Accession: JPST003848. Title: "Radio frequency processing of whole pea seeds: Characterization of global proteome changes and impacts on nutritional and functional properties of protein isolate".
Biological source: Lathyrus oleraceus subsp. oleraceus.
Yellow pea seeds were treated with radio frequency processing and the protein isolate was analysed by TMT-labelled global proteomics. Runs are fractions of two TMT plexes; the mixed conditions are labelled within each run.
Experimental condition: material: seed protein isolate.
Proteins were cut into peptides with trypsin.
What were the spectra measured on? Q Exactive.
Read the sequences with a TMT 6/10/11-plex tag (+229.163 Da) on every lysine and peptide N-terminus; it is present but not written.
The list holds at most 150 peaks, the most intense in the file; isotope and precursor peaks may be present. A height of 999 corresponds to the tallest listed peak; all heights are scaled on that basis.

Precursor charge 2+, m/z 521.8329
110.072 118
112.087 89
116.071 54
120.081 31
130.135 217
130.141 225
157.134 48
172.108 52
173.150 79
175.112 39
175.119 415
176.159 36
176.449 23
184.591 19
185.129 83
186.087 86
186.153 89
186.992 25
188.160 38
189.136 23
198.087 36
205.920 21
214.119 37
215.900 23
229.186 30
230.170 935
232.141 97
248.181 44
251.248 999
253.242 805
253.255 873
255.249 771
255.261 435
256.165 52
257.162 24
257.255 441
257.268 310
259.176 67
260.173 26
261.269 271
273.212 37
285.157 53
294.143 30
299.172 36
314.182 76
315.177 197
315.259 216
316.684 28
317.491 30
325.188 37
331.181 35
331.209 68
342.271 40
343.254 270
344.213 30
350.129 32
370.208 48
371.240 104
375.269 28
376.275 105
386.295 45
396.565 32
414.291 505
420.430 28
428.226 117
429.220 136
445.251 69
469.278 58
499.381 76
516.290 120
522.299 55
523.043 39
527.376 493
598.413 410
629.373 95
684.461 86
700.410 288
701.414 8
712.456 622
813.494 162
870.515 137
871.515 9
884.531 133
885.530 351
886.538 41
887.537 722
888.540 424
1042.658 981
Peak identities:
y1 +R 175.119
y2 +G 232.141
y3 +V 331.209
y4 +N 445.251
y5 +A 516.290
y6 +I 629.373
y7 +A 700.410
b1 +L 343.254
b2 +A 414.291
b3 +I 527.376
b4 +A 598.413
b5 +N 712.456
y3-17 314.182
y4-17 428.226
a1 315.259
a2 386.295
a3 499.381
a5 684.461
parent 1042.658
int(AIA) 256.165
int(ANV) 285.157
int(IAN) 299.172
int(AIAN) 370.208
R-17 immonium 112.087
cleaved tag 230.170
tag reporter 130.135
tag reporter 130.141
y7 isotope 701.414
Call: LAIANVGR (secure)
Mods: only the fixed ones | Mass error: +1.4 ppm | Intensity explained: 42% | Bond coverage: 7 of 7 | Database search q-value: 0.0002 | Measured neutral mass: 1041.651 Da | Order taken from the database: none